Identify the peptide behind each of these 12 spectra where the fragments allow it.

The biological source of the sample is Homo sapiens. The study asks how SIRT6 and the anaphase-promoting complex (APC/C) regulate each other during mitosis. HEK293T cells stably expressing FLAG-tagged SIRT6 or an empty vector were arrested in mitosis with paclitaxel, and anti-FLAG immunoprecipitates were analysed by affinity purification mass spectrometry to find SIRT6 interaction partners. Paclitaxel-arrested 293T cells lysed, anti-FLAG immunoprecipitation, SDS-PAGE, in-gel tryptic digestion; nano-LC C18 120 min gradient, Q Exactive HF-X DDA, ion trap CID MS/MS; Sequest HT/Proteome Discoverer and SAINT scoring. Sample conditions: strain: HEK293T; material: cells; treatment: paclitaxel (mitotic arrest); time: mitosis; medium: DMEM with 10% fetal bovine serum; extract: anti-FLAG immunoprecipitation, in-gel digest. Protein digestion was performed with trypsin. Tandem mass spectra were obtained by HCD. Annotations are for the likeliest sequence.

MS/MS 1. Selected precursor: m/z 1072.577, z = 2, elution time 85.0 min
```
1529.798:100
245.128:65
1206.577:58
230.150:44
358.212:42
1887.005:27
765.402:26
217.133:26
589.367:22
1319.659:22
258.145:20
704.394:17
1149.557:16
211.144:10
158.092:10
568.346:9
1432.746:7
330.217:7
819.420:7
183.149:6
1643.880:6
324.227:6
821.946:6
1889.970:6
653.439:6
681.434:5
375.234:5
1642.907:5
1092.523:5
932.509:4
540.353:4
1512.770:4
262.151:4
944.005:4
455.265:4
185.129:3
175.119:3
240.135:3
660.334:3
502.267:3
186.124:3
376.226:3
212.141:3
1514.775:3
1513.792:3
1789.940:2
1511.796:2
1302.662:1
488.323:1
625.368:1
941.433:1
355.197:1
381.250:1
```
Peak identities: {"y1 +R": 175.119, "y2 +S": 262.151, "y3 +L": 375.234, "y4 +I": 488.323, "y5 +T": 589.367, "y6 +D": 704.394, "y7 +D": 819.420, "y8 +I": 932.509, "y10 +GC(+57.02)": 1149.557, "y11 +G": 1206.577, "y12 +L": 1319.659, "y12^2+": 660.334, "y13 +L": 1432.746, "y14 +P": 1529.798, "y14^2+": 765.402, "y15^2+ +L": 821.946, "y16 +F": 1789.940, "y17 +P": 1887.005, "y17^2+": 944.005, "b2 +(+57.02)-TV": 258.145, "b3 +P": 355.197, "b4 +F": 502.267, "y1-17": 158.092, "y3-17": 358.212, "y14-18": 1511.796, "y14-17": 1512.770, "b2-18": 240.135, "a2": 230.150, "internal LP-28": 183.149, "internal LP": 211.144, "internal PF-28": 217.133, "internal PF": 245.128, "internal LPL": 324.227, "internal PLLG": 381.250, "internal PFLP": 455.265, "internal PFLPL": 568.346, "internal PFLPLL": 681.434}
Rank 1: (+57.02)-TVPFLPLLGGC(+57.02)IDDTILSR
Assignment confidence: low
Also possible: none
Observed mass: 2143.139 Da

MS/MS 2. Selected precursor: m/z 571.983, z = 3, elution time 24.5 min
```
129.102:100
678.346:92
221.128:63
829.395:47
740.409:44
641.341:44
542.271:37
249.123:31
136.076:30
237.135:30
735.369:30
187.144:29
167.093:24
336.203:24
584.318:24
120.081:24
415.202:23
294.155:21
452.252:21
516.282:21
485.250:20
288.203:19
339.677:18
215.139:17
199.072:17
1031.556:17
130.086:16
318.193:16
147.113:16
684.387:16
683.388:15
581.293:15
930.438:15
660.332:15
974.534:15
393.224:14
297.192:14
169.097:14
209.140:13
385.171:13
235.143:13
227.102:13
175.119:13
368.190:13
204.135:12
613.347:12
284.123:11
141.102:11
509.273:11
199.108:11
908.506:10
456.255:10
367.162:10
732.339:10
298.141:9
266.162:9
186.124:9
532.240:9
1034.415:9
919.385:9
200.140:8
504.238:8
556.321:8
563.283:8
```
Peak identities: {"y1 +K": 147.113, "y4 +GTF": 452.252, "y5 +E": 581.293, "y6 +P": 678.346, "y6^2+": 339.677, "y9 +PAK": 974.534, "y12^3+ +H(+57.02)VV": 456.255, "b2 +TF": 249.123, "b4 +VH(+57.02)": 542.271, "b5 +V": 641.341, "b6 +V": 740.409, "b8 +PA": 908.506, "y1-18": 129.102, "y1-17": 130.086, "y5-18": 563.283, "y6-18": 660.332, "a2": 221.128, "a5": 613.347, "internal PEG": 284.123, "internal PAK": 297.192, "internal PEGT": 385.171, "internal VH(+57.02)V": 393.224, "internal PEGTF": 532.240, "immonium F": 120.081}
Rank 1: TFVH(+57.02)VVPAKPEGTFK
Assignment confidence: low
Also possible: TFVHVVPAK(+57.02)PEGTFK (very low)
The doubt is over which residue is modified.
Observed mass: 1712.927 Da

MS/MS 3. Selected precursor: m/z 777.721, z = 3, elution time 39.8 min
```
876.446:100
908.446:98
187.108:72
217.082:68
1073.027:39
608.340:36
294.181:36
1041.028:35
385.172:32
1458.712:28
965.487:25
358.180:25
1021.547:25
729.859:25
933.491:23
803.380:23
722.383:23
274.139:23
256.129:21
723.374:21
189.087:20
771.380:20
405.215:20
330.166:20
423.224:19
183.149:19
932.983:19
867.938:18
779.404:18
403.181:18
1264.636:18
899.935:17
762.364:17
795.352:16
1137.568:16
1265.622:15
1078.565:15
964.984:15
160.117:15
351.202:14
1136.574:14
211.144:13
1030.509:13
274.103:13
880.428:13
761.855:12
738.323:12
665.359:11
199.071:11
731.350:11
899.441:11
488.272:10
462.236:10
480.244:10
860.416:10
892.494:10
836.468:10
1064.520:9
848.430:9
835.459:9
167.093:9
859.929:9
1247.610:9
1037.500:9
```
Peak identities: {"y2 +FK": 294.181, "y3 +E": 423.224, "y5 +GK": 608.340, "y6 +N": 722.383, "y7 +L": 835.459, "y8 +W": 1021.547, "y9 +D": 1136.574, "y10 +Q": 1264.636, "y11 +H(+57.02)": 1458.712, "y11^2+": 729.859, "y12^2+ +M(+15.99)": 803.380, "y14^2+ +PI": 908.446, "y15^2+ +L": 964.984, "y17^2+ +SE": 1073.027, "b2 +SV": 187.108, "b3 +S": 274.139, "b4 +E": 403.181, "y3-18": 405.215, "y10-17": 1247.610, "y12-64^2+": 771.380, "y14-64^2+": 876.446, "y14-18^2+": 899.441, "y14-17^2+": 899.935, "y15-64^2+": 932.983, "y17-64^2+": 1041.028, "y17-17^2+": 1064.520, "b3-18": 256.129, "b4-18": 385.172, "internal LP-28": 183.149, "internal SE-28": 189.087, "internal SE-18": 199.071, "internal LP": 211.144, "internal SE": 217.082, "internal SEL": 330.166, "internal PIM(+15.99)": 358.180, "internal GKEF": 462.236, "y7 iso1": 836.468, "y15-64^2+ iso1": 933.491, "y15^2+ iso1": 965.487, "y9 iso1": 1137.568}
Rank 1: SVSELPIM(+15.99)H(+57.02)QDWLNGKEFK
Assignment confidence: moderate
Also possible: none
Observed mass: 2330.141 Da

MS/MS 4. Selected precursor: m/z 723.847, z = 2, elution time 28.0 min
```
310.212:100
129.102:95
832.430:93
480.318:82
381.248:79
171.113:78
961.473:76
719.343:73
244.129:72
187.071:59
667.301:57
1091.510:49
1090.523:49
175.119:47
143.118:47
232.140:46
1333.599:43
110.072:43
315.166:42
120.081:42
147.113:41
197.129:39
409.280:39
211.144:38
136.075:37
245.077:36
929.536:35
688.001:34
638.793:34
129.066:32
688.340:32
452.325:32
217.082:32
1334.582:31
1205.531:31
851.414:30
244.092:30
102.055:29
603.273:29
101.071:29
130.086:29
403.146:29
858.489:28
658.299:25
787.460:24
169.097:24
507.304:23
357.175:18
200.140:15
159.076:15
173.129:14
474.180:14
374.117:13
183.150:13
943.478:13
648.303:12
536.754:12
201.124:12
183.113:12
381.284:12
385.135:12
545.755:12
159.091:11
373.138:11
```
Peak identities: {"y1 +R": 175.119, "y2 +G": 232.140, "y4 +FK": 507.304, "y6 +DD(-18.01)": 719.343, "y7 +I": 832.430, "y8 +E": 961.473, "y9 +E": 1090.523, "y9^2+": 545.755, "y10 +D": 1205.531, "y10^2+": 603.273, "y11^2+ +A": 638.793, "y12 +G": 1333.599, "y12^2+": 667.301, "b2 +IG": 171.113, "b4 +AD": 357.175, "y9-18^2+": 536.754, "y12-18^2+": 658.299, "a2": 143.118, "internal GAD": 244.092, "internal DEE": 374.117, "immonium E": 102.055, "immonium F": 120.081}
Rank 1: IGADEEIDD(-18.01)FKGR
Assignment confidence: low
Also possible: IGADEEID(-18.01)DFKGR (low)
The doubt is over which residue is modified.
Observed mass: 1445.679 Da

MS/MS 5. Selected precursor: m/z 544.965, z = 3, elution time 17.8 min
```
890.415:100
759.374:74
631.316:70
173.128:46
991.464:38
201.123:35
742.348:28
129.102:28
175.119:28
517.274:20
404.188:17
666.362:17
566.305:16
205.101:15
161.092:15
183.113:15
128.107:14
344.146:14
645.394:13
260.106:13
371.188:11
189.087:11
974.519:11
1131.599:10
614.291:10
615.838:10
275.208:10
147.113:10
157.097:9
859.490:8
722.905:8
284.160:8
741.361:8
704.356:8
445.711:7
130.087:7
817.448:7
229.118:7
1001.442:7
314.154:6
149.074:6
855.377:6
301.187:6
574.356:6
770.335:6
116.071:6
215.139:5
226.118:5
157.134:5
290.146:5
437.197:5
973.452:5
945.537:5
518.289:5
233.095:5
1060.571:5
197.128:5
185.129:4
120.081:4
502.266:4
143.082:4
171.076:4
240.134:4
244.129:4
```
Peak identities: {"y1 +K": 147.113, "y2 +K": 275.208, "y4 +DQ": 518.289, "y5 +E(+57.02)": 704.356, "y6 +I": 817.448, "y7 +K": 945.537, "y8 +D": 1060.571, "y9 +A": 1131.599, "y9^2+": 566.305, "y10^2+ +V": 615.838, "y11^2+ +T": 666.362, "y12^2+ +L": 722.905, "b2 +TS": 189.087, "y1-18": 129.102, "y1-17": 130.087, "b2-18": 171.076, "b3-18": 284.160, "a2": 161.092}
Rank 1: TSLTVADKIE(+57.02)DQKK
Assignment confidence: moderate
Also possible: TSLTVADKIED(+57.02)QKK (very low)
The doubt is over which residue is modified.
Observed mass: 1631.873 Da

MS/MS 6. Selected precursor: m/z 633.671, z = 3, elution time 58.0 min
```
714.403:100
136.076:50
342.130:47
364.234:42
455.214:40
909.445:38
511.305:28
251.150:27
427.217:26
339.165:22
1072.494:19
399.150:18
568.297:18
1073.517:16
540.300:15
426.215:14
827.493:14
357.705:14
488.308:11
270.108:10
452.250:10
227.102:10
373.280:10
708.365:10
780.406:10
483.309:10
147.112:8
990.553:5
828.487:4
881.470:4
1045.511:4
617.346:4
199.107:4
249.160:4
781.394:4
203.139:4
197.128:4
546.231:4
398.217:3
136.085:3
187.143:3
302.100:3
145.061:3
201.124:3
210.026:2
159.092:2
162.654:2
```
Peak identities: {"y1 +K": 147.112, "y3 +IL": 373.280, "y3^2+": 187.143, "y4 +D": 488.308, "y5 +E": 617.346, "y6 +P": 714.403, "y6^2+": 357.705, "y7 +I": 827.493, "y8 +Y": 990.553, "b2 +LH": 251.150, "b3 +L": 364.234, "b4 +F": 511.305, "b6 +PD(+57.02)": 780.406, "b7 +E": 909.445, "b8 +Y": 1072.494, "a4": 483.309, "internal PE-28": 199.107, "internal PE": 227.102, "internal PD(+57.02)": 270.108, "internal D(+57.02)E": 302.100, "internal PED": 342.130, "internal HLF": 398.217, "internal PD(+57.02)E": 399.150, "internal IPED": 455.214, "internal PEDIL": 568.297, "immonium Y": 136.076}
Rank 1: LHLFPD(+57.02)EYIPEDILK
Assignment confidence: moderate
Also possible: none
Observed mass: 1897.991 Da

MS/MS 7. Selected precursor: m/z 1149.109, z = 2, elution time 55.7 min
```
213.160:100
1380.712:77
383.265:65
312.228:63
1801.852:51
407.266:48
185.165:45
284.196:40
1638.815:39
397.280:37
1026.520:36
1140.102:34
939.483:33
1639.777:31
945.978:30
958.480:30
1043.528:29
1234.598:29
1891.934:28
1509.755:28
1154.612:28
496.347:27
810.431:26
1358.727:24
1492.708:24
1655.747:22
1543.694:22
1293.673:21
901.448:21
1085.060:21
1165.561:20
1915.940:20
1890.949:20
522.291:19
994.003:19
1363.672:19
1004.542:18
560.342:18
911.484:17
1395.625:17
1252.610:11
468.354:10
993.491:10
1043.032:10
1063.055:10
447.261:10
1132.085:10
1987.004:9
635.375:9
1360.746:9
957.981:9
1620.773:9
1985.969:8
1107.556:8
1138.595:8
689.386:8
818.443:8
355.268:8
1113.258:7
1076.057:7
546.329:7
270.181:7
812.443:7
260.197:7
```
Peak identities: {"y2 +LK": 260.197, "y3 +F": 407.266, "y4 +D": 522.291, "y5 +L": 635.375, "y9": 1004.542, "y12 +PEK": 1358.727, "y13 +E(+21.98)": 1509.755, "y14 +E": 1638.815, "y15 +Y": 1801.852, "y15^2+": 901.448, "y16^2+ +L": 957.981, "y17 +A": 1985.969, "y17^2+": 993.491, "y18^2+ +V": 1043.032, "b2 +VL": 213.160, "b3 +V": 312.228, "b4 +A": 383.265, "b5 +L": 496.347, "b8 +YEE(+21.98)": 939.483, "b10 +PE": 1165.561, "b11 +K": 1293.673, "b17": 1890.949, "b17^2+": 945.978, "b19^2+ +FL": 1076.057, "y6-17": 689.386, "y13-17": 1492.708, "y14-18": 1620.773, "a2": 185.165, "a4": 355.268, "a5": 468.354, "a8": 911.484, "parent-18^2+": 1140.102, "internal LVA": 284.196, "internal LVAL": 397.280, "internal VALY": 447.261}
Rank 1: VLVALYEEPEKPNSALDFLK with a sodium ion in place of a proton (+21.982 Da); the site is not settled
Assignment confidence: high
Also possible: none
Observed mass: 2296.203 Da

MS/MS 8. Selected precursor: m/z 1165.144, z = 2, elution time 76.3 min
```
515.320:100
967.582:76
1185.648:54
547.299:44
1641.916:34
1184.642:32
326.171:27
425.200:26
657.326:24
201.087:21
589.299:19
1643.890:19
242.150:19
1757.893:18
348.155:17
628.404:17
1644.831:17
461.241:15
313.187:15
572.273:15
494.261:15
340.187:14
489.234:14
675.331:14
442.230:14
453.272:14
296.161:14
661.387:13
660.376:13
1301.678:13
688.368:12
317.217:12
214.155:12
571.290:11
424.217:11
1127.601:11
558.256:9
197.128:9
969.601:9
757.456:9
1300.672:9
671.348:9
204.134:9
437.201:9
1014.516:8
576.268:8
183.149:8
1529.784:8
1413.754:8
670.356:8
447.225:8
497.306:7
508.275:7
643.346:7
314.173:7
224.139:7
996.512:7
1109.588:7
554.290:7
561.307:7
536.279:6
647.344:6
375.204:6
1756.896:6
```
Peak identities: none
Rank 1: no peptide assigned
Observed mass: 2328.273 Da

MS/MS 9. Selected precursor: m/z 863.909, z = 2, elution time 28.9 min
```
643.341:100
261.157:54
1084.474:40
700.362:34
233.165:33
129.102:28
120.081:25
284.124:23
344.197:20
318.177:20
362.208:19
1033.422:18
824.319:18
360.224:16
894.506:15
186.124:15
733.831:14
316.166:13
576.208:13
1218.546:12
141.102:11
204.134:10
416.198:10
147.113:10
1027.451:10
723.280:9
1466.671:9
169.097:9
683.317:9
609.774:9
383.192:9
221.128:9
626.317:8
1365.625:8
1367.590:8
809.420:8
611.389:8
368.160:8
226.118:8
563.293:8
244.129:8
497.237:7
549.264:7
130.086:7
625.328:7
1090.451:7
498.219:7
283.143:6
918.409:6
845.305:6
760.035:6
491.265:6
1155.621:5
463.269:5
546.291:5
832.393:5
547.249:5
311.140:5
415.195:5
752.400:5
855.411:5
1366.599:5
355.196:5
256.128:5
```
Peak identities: {"y1 +K": 147.113, "y3 +VN": 360.224, "y5 +GE": 546.291, "y6 +P": 643.341, "y8 +C(+57.02)D": 918.409, "y9 +D": 1033.422, "y10 +K(+57.02)": 1218.546, "y10^2+": 609.774, "y11 +F": 1365.625, "y11^2+": 683.317, "b2 +FL": 261.157, "b3 +T": 362.208, "b6 +FK(+57.02)D": 809.420, "b8 +C(+57.02)D": 1084.474, "b11 +PGE": 1367.590, "b12 +V": 1466.671, "b12^2+": 733.831, "y1-18": 129.102, "y1-17": 130.086, "y2-17": 244.129, "y6-18": 625.328, "y6-17": 626.317, "b3-18": 344.197, "b4-18": 491.265, "a2": 233.165, "parent-17^2+": 855.411, "internal PGE": 284.124, "internal PGEV": 383.192, "internal PGEVN": 497.237, "internal TFK(+57.02)D": 549.264, "internal K(+57.02)DC(+57.02)D": 576.208, "immonium F": 120.081}
Rank 1: FLTFK(+57.02)DC(+57.02)DPGEVNK
Assignment confidence: low
Also possible: FLTFKD(+57.02)C(+57.02)DPGEVNK (very low)
The doubt is over which residue is modified.
Observed mass: 1725.803 Da

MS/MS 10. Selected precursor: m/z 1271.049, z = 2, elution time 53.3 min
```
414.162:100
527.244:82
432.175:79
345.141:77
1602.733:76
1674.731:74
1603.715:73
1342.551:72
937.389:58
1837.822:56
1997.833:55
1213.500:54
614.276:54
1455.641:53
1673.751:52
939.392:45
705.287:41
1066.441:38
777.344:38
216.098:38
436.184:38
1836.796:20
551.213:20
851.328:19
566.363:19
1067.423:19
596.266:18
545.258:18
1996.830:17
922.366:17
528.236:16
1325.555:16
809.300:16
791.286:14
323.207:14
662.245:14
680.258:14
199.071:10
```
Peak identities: {"y3 +C(+57.02)EK": 436.184, "y4 +D": 551.213, "y5 +E": 680.258, "y6 +E": 809.300, "y7 +K": 937.389, "y8 +E": 1066.441, "y9 +F": 1213.500, "y10 +E": 1342.551, "y11 +I": 1455.641, "y13 +AF": 1673.751, "y14 +Y": 1836.796, "y15 +C(+57.02)": 1996.830, "b2 +(+57.02)-TG": 216.098, "b3 +E": 345.141, "b4 +S": 432.175, "b5 +L": 545.258, "b6 +C(+57.02)": 705.287, "b8 +YA": 939.392, "y5-18": 662.245, "y6-18": 791.286, "b4-18": 414.162, "b5-18": 527.244}
Rank 1: (+57.02)-TGESLC(+57.02)YAFIEFEKEEDC(+57.02)EK
Assignment confidence: moderate
Also possible: none
Observed mass: 2540.083 Da

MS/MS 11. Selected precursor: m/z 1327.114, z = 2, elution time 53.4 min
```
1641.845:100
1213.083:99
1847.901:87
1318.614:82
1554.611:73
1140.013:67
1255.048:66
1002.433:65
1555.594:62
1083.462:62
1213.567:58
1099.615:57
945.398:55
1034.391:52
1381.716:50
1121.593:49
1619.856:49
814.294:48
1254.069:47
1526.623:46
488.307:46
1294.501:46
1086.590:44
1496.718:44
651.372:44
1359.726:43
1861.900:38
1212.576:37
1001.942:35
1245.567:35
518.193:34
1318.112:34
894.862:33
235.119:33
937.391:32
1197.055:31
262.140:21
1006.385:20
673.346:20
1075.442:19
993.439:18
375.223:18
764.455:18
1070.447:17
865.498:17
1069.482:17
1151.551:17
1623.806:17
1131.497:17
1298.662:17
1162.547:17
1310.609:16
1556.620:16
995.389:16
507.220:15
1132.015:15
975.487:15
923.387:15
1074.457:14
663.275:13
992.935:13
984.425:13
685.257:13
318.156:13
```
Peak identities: {"y2 +DK": 262.140, "y3 +L": 375.223, "y4 +L": 488.307, "y5 +Y": 651.372, "y6 +L": 764.455, "y7 +T": 865.498, "y9 +PH": 1099.615, "y11 +PY": 1359.726, "y13 +PY": 1619.856, "y20^2+": 1212.576, "b6": 663.275, "b7 +E(+21.98)": 814.294, "b9 +GY": 1034.391, "b11 +PY": 1294.501, "b13 +PY": 1554.611, "b15^2+ +PH": 894.862, "b16^2+ +T": 945.398, "b17^2+ +L": 1001.942, "b18^2+ +Y": 1083.462, "b19^2+ +L": 1140.013, "b21^2+ +LD": 1254.069, "b5-17": 518.193, "b17-18^2+": 992.935, "b18-18^2+": 1074.457, "b19-17^2+": 1131.497, "b21-17^2+": 1245.567, "a9": 1006.385, "a13": 1526.623, "parent-18^2+": 1318.112, "parent-17^2+": 1318.614, "internal PH": 235.119, "b17-18^2+ iso1": 993.439, "y20^2+ iso1": 1213.083}
Rank 1: NDTGFQEGYPYPYPHTLYLLDK, carrying a sodium ion in place of a proton (+21.982 Da) at an undetermined site
Assignment confidence: high
Also possible: none
Observed mass: 2652.213 Da

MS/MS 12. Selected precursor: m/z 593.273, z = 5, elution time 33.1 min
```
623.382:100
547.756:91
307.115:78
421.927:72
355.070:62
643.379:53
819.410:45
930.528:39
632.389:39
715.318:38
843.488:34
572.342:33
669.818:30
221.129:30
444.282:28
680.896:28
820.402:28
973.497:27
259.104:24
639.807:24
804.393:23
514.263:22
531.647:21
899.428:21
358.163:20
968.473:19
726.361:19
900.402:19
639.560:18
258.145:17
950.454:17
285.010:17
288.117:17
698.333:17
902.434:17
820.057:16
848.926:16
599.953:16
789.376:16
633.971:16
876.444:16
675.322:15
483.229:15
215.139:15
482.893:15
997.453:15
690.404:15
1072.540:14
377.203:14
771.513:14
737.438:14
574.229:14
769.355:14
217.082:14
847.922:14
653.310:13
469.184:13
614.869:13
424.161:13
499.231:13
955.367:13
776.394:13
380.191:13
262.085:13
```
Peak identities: {"y3 +TEK": 377.203, "y4 +H": 514.263, "y9": 1072.540, "y11^2+ +HE": 669.818, "y12^2+ +L": 726.361, "y14^2+ +SV": 819.410, "y15^2+ +C(+57.02)": 899.428, "y15^3+": 599.953, "b2 +(+57.02)-SN": 259.104, "b4 +WE": 574.229, "y2-18": 258.145}
Rank 1: (+57.02)-SNWEAGNTFTC(+57.02)SVLHEGLHNHHTEK
Assignment confidence: very low
Also possible: none
Observed mass: 2961.329 Da